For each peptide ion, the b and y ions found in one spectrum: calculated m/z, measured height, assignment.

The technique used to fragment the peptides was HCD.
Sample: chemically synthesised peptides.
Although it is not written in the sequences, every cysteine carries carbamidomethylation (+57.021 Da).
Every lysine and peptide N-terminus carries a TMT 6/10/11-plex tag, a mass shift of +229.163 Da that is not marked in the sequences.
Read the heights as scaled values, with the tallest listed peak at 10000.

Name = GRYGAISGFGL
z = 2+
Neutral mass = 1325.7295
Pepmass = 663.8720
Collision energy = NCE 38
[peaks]
132.10[700] "y1"
189.12[1700] "y2"
336.19[400] "y3"
367.71[500] "b5^2"
424.25[500] "b6^2"
443.29[200] "b2"
467.77[700] "b7^2"
480.25[100] "y5"
496.28[2200] "b8^2"
569.81[1500] "b9^2"
598.32[1300] "b10^2"
663.38[100] "b4"
664.37[10000] "y7"
734.41[400] "b5"
847.50[200] "b6"
934.53[200] "b7"
991.55[700] "b8"
1138.62[200] "b9"
1195.64[100] "b10"

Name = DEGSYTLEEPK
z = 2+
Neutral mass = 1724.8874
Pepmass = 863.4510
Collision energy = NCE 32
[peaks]
345.20[1899] "b1"
376.28[1400] "y1"
473.33[10000] "y2"
474.24[1801] "b2"
531.26[600] "b3"
602.37[1801] "y3"
618.29[1200] "b4"
731.41[1100] "y4"
781.36[1400] "b5"
844.50[900] "y5"
882.40[1899] "b6"
945.55[1200] "y6"
995.49[1600] "b7"
1108.61[500] "y7"
1124.53[3101] "b8"
1195.64[300] "y8"
1252.66[900] "y9"
1253.57[5098] "b9"
1350.63[300] "b10"
1381.70[700] "y10"

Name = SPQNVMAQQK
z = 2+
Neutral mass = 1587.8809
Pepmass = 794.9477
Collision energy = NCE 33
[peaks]
317.20[10000] "b1"
376.28[3201] "y1"
504.33[2800] "y2"
542.31[1000] "b3"
632.39[2200] "y3"
636.85[4399] "y9^2"
656.36[1801] "b4"
703.43[3401] "y4"
755.42[2900] "b5"
834.47[4399] "y5"
886.47[2300] "b6"
933.54[1500] "y6"
957.50[1100] "b7"
1047.58[1500] "y7"
1085.56[1000] "b8"
1213.62[800] "b9"
1272.69[4399] "y9"

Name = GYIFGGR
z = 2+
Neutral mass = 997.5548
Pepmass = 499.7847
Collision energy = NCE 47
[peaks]
175.12[4099] "y1"
232.14[600] "y2"
287.19[4099] "b1"
289.16[1200] "y3"
436.23[1600] "y4"
450.26[10000] "b2"
549.31[500] "y5"
563.34[4500] "b3"
710.41[600] "b4"
712.38[400] "y6"
767.43[300] "b5"

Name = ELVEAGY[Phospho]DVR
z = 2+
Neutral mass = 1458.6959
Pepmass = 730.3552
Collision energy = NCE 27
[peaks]
175.12[1300] "y1"
274.19[10000] "y2"
359.21[1000] "b1"
472.30[800] "b2"
571.37[900] "b3"
689.27[200] "y5"
700.41[1200] "b4"
760.30[800] "y6"
771.45[500] "b5"
828.47[200] "b6"
889.35[400] "y7"
988.41[300] "y8"
1071.50[100] "b7"
1101.50[400] "y9"
1186.52[3201] "b8"
1285.59[300] "b9"

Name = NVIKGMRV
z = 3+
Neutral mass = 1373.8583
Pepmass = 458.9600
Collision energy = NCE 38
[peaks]
118.09[900] "y1"
274.19[700] "y2"
344.21[5000] "b1"
410.26[1000] "y5^2"
443.28[7700] "b2"
457.32[7798] "b4^2"
462.25[1600] "y4"
466.80[3701] "y6^2"
485.83[10000] "b5^2"
516.33[3501] "y7^2"
551.35[7002] "b6^2"
556.37[1600] "b3"
819.51[500] "y5"
932.59[700] "y6"

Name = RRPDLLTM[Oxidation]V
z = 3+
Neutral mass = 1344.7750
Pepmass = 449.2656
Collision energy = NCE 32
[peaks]
118.09[2886] "y1"
265.12[1346] "y2"
271.69[577] "b2^2"
366.17[385] "y3"
377.73[9810] "b4^2"
434.27[3076] "b5^2"
490.81[5386] "b6^2"
541.34[10000] "b7^2"
614.86[4614] "b8^2"

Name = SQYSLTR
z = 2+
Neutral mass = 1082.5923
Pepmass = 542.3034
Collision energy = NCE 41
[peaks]
175.12[10000] "y1"
276.17[400] "y2"
317.20[1000] "b1"
389.25[300] "y3"
445.26[3000] "b2"
476.28[600] "y4"
608.32[2900] "b3"
639.35[600] "y5"
695.36[4600] "b4"
767.40[800] "y6"
808.44[1300] "b5"

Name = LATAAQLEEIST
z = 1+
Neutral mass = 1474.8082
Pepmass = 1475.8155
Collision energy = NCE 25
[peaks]
343.25[800] "b1"
414.29[1100] "b2"
515.34[1200] "b3"
586.38[2100] "b4"
657.41[2900] "b5"
785.47[4600] "b6"
819.41[100] "y7"
898.56[4399] "b7"
1027.60[4299] "b8"
1156.64[7500] "b9"
1269.73[10000] "b10"
1356.76[3301] "b11"

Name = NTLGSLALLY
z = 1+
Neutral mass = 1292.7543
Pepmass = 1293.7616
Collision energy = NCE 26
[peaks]
344.21[300] "b1"
445.26[500] "b2"
558.34[1300] "b3"
615.37[700] "b4"
702.40[1500] "b5"
815.48[3501] "b6"
886.52[6499] "b7"
999.60[10000] "b8"
1112.69[9902] "b9"

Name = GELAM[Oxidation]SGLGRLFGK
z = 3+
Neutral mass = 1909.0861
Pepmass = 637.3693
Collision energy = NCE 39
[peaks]
287.19[1300] "b1"
376.28[3501] "y1"
416.23[5698] "b2"
425.28[600] "y5^2"
433.30[8398] "y2"
453.79[800] "y6^2"
510.33[400] "y7^2"
529.32[3501] "b3"
538.84[6499] "y8^2"
580.37[10000] "y3"
582.36[4500] "y9^2"
600.36[6099] "b4"
609.33[1600] "b10^2"
665.87[300] "b11^2"
691.39[300] "y11^2"
693.45[6401] "y4"
747.39[600] "b5"
747.94[600] "y12^2"
891.44[1000] "b7"
1004.53[400] "b8"